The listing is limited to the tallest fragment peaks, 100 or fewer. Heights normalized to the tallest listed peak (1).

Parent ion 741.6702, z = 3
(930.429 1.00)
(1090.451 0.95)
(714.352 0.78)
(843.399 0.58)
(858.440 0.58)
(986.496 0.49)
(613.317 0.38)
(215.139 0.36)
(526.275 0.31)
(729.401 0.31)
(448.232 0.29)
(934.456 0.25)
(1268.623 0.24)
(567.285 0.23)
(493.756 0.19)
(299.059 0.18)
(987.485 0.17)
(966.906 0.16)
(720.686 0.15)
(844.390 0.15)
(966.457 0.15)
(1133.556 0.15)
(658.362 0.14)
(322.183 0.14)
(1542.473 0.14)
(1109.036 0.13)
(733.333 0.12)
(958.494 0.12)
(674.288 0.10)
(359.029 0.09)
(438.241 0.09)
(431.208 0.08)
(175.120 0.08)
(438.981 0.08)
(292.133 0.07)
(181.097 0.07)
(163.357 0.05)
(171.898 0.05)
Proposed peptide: YQRPLAEQM[Oxidation]C[Carbamidomethyl]SETSGFFR (99%)
PTMs: oxidation on M9 and carbamidomethylation on C10
Molecular formula: C95H143N27O31S2
Theoretical neutral mass: 2221.9885 Da
Error: +0.1 ppm
Backbone bonds with an ion: 14 of 17
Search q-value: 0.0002
Taxon: Drosophila melanogaster
Measured neutral mass: 2221.989 Da
Ion assignments: [(930.429, "y8"), (1090.451, "y9"), (714.352, "y6"), (843.399, "y7"), (858.440, "b7"), (986.496, "b8"), (613.317, "y5"), (526.275, "y4"), (729.401, "b6"), (448.232, "b3"), (567.285, "b9 2+"), (493.756, "b8 2+"), (966.457, "y16 2+"), (1133.556, "b9"), (658.362, "b5"), (322.183, "y2"), (674.288, "y11-H2O 2+"), (431.208, "b3-NH3"), (175.120, "y1"), (292.133, "b2")]

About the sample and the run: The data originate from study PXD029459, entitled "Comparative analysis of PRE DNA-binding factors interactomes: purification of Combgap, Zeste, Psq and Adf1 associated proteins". Sample: Drosophila melanogaster. Experimental condition: strain: S2 cells; material: nuclear extract; extract: immunoprecipitation eluate. The proteins had been digested by trypsin. Measurements were performed with Orbitrap Fusion Lumos as the instrument.